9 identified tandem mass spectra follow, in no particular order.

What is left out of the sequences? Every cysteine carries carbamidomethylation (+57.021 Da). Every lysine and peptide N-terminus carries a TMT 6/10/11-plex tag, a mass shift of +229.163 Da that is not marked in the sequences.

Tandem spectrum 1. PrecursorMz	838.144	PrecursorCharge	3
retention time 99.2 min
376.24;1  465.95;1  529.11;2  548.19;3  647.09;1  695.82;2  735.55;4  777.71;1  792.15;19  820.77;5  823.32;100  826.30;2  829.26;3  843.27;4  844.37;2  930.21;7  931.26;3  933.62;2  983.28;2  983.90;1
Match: EGLPVNNIFQQISPVVGDK
Est. probability: 90%
Annotated peaks: 792.15 (b12(2+)) | 930.21 (y7) | 735.55 (b11(2+)) | 843.27 (y6) | 931.26 (y7 isotope) | 548.19 (y3) | 844.37 (y6 isotope)

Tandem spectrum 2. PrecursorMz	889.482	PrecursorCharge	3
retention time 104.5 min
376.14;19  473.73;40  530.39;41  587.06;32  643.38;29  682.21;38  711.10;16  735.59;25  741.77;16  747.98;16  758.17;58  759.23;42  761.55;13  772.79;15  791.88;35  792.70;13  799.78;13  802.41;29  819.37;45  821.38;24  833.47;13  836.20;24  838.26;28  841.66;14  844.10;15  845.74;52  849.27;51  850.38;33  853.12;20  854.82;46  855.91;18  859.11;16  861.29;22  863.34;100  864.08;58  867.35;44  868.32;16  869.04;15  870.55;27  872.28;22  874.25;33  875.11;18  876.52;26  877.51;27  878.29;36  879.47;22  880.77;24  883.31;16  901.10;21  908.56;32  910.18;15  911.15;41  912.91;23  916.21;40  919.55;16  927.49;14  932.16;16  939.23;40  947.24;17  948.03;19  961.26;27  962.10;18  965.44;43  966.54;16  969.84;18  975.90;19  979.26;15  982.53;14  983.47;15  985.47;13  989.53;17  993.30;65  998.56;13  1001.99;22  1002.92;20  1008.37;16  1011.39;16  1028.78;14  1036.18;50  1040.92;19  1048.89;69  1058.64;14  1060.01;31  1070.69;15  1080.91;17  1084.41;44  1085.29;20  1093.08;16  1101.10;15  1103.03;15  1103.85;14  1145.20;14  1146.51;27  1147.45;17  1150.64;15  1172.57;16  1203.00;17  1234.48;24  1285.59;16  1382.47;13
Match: FALCQPLLLFSSLQHGYSLSR
Est. probability: 99%
Annotated peaks: 993.30 (b15(2+)) | 849.27 (b5) | 819.37 (y7) | 682.21 (y6) | 850.38 (b5 isotope) | 1146.51 (b18(2+)) | 1234.48 (y11) | 947.24 (y8) | 1203.00 (b19(2+)) | 1285.59 (b9) | 747.98 (y13(2+)) | 1172.57 (b8) | 1103.03 (b17(2+))

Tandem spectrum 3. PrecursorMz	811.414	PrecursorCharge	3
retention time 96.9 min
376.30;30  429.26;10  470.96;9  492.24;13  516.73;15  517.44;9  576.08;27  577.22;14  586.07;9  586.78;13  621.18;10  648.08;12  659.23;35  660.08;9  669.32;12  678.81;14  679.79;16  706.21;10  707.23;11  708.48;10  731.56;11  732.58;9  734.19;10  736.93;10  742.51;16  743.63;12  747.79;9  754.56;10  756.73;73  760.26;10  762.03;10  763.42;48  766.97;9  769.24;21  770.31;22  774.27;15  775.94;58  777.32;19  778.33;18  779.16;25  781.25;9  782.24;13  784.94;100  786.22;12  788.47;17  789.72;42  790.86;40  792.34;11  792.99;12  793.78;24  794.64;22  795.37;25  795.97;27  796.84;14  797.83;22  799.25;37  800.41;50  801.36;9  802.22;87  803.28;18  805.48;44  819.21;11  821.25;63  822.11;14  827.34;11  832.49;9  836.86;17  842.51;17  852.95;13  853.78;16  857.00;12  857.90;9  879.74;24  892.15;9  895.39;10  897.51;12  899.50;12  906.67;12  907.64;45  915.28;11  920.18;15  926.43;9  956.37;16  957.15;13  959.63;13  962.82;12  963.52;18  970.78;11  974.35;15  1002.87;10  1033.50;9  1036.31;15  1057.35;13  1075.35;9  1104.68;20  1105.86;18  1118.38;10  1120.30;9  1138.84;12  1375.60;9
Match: AQFPSFPAGQDHVTVEMSVR
Est. probability: 99%
Annotated peaks: 756.73 (b12(2+)) | 821.25 (y7) | 763.42 (y14(2+)) | 805.48 (p-18(3+)) | 576.08 (b3) | 836.86 (y15(2+)) | 1036.31 (b17(2+)) | 822.11 (y7 isotope) | 586.78 (y10(2+)) | 492.24 (y4) | 906.67 (b15(2+)) | 857.00 (b14(2+)) | 970.78 (b16(2+)) | 760.26 (b5) | 429.26 (b2) | 621.18 (y5) | 1075.35 (b8) | 1375.60 (b11)

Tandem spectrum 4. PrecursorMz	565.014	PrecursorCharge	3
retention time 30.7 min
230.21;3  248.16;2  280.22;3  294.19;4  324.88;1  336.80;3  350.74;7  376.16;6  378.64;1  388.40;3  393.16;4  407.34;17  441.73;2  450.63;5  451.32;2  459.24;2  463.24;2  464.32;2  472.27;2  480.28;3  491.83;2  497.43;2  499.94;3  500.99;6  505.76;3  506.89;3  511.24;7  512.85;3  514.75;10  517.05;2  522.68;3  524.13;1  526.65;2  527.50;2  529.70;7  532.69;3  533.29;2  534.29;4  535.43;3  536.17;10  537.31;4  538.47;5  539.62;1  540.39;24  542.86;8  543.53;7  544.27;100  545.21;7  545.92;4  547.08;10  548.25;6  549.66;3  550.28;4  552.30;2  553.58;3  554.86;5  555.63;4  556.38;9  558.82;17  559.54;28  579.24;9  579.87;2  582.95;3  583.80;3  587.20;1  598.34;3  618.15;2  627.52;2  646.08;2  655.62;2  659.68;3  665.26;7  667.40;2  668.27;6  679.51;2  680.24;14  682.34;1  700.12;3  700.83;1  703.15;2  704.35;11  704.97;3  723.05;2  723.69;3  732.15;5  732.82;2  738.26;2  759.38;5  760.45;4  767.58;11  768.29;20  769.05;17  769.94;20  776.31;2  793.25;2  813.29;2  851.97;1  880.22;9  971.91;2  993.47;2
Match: KIISQECK
Est. probability: 99%
Annotated peaks: 407.34 (b3(2+)) | 514.75 (b5(2+)) | 536.17 (y2) | 579.24 (b6(2+)) | 880.22 (y5) | 665.26 (y3) | 376.16 (y1) | 537.31 (y2 isotope) | 993.47 (y6) | 793.25 (y4)

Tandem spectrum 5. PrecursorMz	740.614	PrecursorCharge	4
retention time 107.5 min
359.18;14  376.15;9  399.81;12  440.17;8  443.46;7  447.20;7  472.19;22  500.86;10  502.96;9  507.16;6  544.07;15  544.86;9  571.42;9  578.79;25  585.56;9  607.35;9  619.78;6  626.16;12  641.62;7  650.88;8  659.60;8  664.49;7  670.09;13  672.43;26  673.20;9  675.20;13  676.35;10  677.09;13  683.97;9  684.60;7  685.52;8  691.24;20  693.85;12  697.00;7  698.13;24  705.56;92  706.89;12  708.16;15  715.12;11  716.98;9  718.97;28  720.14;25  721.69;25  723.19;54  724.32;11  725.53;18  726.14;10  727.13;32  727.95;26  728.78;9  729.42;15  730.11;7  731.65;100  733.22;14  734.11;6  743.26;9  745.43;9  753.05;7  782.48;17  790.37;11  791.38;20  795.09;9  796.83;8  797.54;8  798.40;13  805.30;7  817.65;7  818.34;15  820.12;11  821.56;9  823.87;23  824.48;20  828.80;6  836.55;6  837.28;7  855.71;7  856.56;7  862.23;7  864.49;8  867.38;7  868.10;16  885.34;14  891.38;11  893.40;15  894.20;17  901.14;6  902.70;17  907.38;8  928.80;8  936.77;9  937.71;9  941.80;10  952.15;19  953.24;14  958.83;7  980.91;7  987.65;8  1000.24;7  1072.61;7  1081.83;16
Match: YNYQSDSSGSYVFECTVATVLALR
Est. probability: 99%
Annotated peaks: 672.43 (y6) | 472.19 (y4) | 1081.83 (y20(2+)) | 893.40 (y16(2+)) | 885.34 (b5) | 359.18 (y3) | 798.40 (b4) | 571.42 (y5) | 821.56 (y14(2+)) | 864.49 (b13(2+)) | 867.38 (b5-18) | 507.16 (b2)

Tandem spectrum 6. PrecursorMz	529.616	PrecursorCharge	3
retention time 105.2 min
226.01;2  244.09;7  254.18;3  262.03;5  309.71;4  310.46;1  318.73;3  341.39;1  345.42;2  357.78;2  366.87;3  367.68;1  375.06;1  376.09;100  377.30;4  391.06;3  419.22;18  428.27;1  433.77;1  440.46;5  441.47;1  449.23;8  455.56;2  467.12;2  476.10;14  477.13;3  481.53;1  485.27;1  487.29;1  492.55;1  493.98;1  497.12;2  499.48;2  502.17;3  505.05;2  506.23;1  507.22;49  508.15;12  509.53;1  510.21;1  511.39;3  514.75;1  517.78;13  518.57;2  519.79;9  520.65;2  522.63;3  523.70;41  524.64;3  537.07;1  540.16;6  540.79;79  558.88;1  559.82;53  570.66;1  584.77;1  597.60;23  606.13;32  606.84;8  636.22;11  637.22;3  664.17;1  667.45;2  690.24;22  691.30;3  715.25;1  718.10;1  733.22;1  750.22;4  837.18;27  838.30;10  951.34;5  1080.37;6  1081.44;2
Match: TMDIFNEMK
Est. probability: 99%
Annotated peaks: 376.09 (y1) | 540.79 (b7(2+)) | 507.22 (y2) | 523.70 (p-18(3+)) | 606.13 (b8(2+)) | 837.18 (b5) | 597.60 (b8-18(2+) or b8-17(2+)) | 690.24 (b4) | 419.22 (b5(2+)) | 476.10 (b6(2+)) | 508.15 (y2 isotope) | 636.22 (y3) | 838.30 (b5 isotope) | 449.23 (y5(2+)) | 1080.37 (b7) | 951.34 (b6) | 750.22 (y4) | 318.73 (y3(2+)) | 691.30 (b4 isotope) | 254.18 (y2(2+)) | 637.22 (y3 isotope) | 1081.44 (b7 isotope)

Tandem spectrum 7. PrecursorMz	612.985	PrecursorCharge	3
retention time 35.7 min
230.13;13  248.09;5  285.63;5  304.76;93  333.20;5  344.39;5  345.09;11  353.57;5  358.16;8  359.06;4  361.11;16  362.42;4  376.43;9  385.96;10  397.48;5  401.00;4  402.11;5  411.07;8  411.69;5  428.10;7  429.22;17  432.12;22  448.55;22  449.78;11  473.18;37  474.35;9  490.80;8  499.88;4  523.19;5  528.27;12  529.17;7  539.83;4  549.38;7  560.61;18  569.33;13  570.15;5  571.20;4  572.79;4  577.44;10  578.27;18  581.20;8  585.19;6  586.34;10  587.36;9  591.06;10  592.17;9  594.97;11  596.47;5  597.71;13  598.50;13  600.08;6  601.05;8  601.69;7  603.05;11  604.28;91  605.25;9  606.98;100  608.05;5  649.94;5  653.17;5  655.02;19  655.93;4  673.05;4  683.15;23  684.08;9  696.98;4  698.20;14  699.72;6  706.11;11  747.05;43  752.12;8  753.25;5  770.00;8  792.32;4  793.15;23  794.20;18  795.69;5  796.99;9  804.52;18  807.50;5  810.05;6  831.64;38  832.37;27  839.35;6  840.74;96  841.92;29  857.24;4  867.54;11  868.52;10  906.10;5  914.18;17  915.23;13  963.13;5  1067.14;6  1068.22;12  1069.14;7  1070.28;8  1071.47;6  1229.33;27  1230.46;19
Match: DGAPLSSGISDYNRR
Est. probability: 99%
Annotated peaks: 606.98 (p-18(3+)) | 304.76 (y4(2+)) | 747.05 (y14(2+)) | 831.64 (b14(2+)) | 473.18 (b3) | 1229.33 (b11) | 793.15 (y6-17) | 683.15 (b5) | 448.55 (b8-18(2+)) | 1230.46 (b11 isotope) | 914.18 (b8) | 429.22 (b7(2+)) | 915.23 (b8 isotope) | 345.09 (b1) | 706.11 (y5-17) | 577.44 (y10(2+)) | 591.06 (y4-17) | 684.08 (b5 isotope) | 474.35 (b3 isotope) | 490.80 (y8(2+)) | 810.05 (y6) | 402.11 (b2) | 857.24 (b7)

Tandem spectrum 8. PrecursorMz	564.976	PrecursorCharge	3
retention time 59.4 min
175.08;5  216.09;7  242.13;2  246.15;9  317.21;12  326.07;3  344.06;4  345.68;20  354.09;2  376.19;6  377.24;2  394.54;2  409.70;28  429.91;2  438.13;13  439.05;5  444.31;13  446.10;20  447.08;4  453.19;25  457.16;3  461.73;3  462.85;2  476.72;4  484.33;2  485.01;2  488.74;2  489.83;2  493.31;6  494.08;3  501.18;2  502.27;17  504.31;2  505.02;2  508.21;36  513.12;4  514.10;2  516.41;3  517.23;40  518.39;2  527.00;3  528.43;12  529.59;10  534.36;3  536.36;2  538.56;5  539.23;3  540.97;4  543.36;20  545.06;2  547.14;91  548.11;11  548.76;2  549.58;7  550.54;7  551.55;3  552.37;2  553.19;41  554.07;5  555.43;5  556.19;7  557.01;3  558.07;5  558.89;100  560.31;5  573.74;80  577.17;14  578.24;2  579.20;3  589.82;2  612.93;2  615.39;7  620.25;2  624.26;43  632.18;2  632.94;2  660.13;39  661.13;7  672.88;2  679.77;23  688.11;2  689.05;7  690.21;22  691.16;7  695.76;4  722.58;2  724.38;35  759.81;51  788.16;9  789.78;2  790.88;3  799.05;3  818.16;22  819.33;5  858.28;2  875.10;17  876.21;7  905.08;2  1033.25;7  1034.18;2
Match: EFAIQSQITEAAR
Est. probability: 99%
Annotated peaks: 547.14 (y5) | 573.74 (b8(2+)) | 759.81 (b12(2+)) | 624.26 (b9(2+)) | 517.23 (b7(2+)) | 660.13 (y6) | 508.21 (b7-18(2+)) | 724.38 (b11(2+)) | 409.70 (b5(2+)) | 453.19 (b6(2+)) | 679.77 (b10-18(2+)) | 690.21 (b4) | 818.16 (b5) | 446.10 (y4) | 345.68 (b4(2+)) | 502.27 (y9(2+)) | 875.10 (y8) | 577.17 (b3) | 438.13 (y8(2+)) | 444.31 (b6-18(2+)) | 317.21 (y3) | 548.11 (y5 isotope) | 246.15 (y2) | 788.16 (y7) | 1033.25 (b7) | 691.16 (b4 isotope) | 661.13 (y6 isotope) | 876.21 (y8 isotope) | 175.08 (y1) | 819.33 (b5 isotope) | 447.08 (y4 isotope) | 1034.18 (b7 isotope) | 578.24 (b3 isotope)

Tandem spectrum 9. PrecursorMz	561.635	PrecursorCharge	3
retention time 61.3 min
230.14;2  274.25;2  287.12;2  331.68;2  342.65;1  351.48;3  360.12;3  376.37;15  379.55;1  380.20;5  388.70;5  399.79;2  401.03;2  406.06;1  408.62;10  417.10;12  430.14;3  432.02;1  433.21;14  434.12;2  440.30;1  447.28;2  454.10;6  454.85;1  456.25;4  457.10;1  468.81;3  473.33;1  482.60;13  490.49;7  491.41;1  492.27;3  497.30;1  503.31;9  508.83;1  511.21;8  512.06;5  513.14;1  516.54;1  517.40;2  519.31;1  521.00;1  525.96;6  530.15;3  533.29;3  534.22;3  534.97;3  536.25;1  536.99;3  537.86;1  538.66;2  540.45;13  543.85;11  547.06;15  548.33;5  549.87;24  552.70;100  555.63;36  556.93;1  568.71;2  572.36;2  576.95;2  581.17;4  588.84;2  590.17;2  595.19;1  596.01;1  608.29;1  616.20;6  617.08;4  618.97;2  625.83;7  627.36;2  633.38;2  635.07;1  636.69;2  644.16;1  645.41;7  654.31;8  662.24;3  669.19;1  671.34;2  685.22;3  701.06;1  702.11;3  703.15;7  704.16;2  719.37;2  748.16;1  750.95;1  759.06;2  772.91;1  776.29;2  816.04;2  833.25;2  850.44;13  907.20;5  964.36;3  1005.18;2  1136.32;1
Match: TVWSFGGGDNGK
Est. probability: 99%
Annotated peaks: 555.63 (p-18(3+)) | 547.06 (y3) | 376.37 (y1) | 433.21 (y2) | 482.60 (b7(2+)) | 850.44 (b5) | 417.10 (y7(2+)) | 408.62 (y7-17(2+) or y7-18(2+)) | 511.21 (b8(2+)) | 654.31 (b11(2+)) | 625.83 (b10(2+)) | 703.15 (b4) | 616.20 (b3) | 454.10 (b6(2+)) | 907.20 (b6) | 388.70 (y6(2+)) | 530.15 (y3-17) | 964.36 (b7) | 685.22 (b4-18) | 662.24 (y4) | 430.14 (b2) | 360.12 (y5(2+)) | 434.12 (y2 isotope) | 331.68 (y4(2+)) | 704.16 (b4 isotope)

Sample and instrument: The biological source of the sample is Mus musculus. The study asks how loss of sacsin, the protein mutated in the inherited cerebellar ataxia ARSACS, causes cellular deficits. Sacsin knockout and wild type human SH-SY5Y cells and mouse primary cortical neurons were profiled by proteome, phosphoproteome, kinome and surfaceome analyses. The single run here is a TMT-multiplexed primary neuron proteome search result that combines both genotypes. Cleavage enzyme: trypsin. Fragment ions were generated by CID. Fragment masses are of low resolution, good to about 0.5 m/z.